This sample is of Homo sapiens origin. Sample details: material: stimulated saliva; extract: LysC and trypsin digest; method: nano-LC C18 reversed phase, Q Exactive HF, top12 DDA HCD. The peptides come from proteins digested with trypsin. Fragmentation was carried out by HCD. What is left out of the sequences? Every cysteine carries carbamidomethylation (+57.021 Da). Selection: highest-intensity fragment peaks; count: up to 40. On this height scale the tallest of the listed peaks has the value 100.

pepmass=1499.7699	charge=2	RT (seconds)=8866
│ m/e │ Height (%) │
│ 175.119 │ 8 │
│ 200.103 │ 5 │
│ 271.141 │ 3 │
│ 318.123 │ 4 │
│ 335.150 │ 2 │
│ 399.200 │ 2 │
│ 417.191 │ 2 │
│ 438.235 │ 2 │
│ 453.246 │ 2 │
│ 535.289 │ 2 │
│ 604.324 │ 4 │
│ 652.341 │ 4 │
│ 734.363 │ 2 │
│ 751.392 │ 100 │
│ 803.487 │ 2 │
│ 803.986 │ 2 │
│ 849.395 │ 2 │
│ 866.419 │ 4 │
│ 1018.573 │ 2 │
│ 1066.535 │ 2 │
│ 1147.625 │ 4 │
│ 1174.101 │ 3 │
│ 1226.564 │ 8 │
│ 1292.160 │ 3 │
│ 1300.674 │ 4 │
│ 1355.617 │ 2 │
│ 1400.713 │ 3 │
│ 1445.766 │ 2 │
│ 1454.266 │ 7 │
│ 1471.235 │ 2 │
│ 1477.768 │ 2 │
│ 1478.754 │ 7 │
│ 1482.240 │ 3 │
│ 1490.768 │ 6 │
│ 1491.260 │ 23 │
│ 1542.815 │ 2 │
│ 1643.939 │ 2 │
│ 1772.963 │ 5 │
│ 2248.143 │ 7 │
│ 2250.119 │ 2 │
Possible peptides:
1. AQAQPGVPLRELGQVVECSLDFGLVCR 0.99
PTMs: only the fixed ones | Explained intensity: 85% | Bonds covered: 15 of 26 | Taxon: Homo sapiens | Precursor neutral mass: 2997.525 Da | Stretches of unproven order: A1-Q2, P5-V7, L9-R10, L12-V16, S19-L20, G23-V25
Ions assigned: [(751.392, "y6"), (1491.260, "precursor-17(2+)"), (1226.564, "y10"), (175.119, "y1"), (2248.143, "b21"), (1490.768, "precursor-18(2+)"), (200.103, "b2"), (1772.963, "b17"), (866.419, "y7"), (1147.625, "b11"), (652.341, "b7"), (1300.674, "y23(2+)"), (604.324, "y5"), (318.123, "y2-17"), (1292.160, "y23-17(2+)"), (1174.101, "y20(2+)"), (271.141, "b3"), (2250.119, "y19"), (335.150, "y2"), (849.395, "y7-17"), (1355.617, "y11"), (1066.535, "y9"), (417.191, "y3-17"), (734.363, "y6-17"), (1643.939, "b16"), (399.200, "b4"), (1018.573, "b10")]